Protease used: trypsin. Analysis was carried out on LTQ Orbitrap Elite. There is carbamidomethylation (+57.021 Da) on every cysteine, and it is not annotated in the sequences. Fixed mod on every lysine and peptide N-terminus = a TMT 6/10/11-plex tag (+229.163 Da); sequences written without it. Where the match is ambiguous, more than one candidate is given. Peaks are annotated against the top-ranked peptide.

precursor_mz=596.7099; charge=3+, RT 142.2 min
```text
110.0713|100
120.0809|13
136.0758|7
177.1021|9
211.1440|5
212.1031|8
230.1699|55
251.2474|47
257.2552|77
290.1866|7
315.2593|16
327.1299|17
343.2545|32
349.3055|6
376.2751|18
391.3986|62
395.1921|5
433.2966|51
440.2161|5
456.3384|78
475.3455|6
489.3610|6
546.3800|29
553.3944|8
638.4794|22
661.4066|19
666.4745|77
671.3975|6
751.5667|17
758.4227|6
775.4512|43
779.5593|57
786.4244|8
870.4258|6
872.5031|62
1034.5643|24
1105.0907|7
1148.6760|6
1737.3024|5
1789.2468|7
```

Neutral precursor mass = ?
1787.108 Da, obtained as 3 × (m/z − 1.00728).

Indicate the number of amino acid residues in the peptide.
A total of 12 residues.

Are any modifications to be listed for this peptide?
None to report.

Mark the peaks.
H immonium	110.0713
b2+	456.3384
b4+	666.4745
y6+	872.5031
b5+	779.5593
tag ion	230.1699
y2+	433.2966
y5+	775.4512
b1+	343.2545
y3+	546.3800
a4+	638.4794
y4+	661.4066
y1+	376.2751
a5+	751.5667
int(PND)	327.1299
a1+	315.2593
int(PN)	212.1031
b3+	553.3944
y5-NH3+	758.4227
int(LP)	211.1440
int(PNDI)	440.2161

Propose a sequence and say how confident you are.
ILPILHPNDIGK
Assignment confidence: 0.99